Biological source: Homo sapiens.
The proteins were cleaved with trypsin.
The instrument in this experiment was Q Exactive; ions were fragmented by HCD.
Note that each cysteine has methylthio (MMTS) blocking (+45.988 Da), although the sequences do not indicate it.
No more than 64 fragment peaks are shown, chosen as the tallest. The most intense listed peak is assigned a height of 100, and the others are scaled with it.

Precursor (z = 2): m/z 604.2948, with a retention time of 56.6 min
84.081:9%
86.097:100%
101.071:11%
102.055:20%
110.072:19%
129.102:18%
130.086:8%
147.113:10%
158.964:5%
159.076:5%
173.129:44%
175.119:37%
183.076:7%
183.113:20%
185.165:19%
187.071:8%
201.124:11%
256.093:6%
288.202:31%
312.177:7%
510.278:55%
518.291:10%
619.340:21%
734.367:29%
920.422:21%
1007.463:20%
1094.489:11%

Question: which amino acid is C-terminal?
R, arginine.

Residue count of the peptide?
The peptide is 11 residues long.

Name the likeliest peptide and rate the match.
#1 LSSGEDTTELR	confident

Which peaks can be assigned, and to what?
86.10 (immonium L/I); 102.06 (immonium E); 159.08 (internal GE-CO); 173.13 (a2+); 175.12 (y1+); 183.11 (b2-H2O+); 187.07 (internal GE); 201.12 (b2+); 288.20 (y2+); 518.29 (y4+); 619.34 (y5+); 734.37 (y6+); 920.42 (y8+); 1007.46 (y9+); 1094.49 (y10+)

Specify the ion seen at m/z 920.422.
The ion observed at m/z 920.422 is y8+. It represents the last 8 residues (GEDTTELR), charge 1+.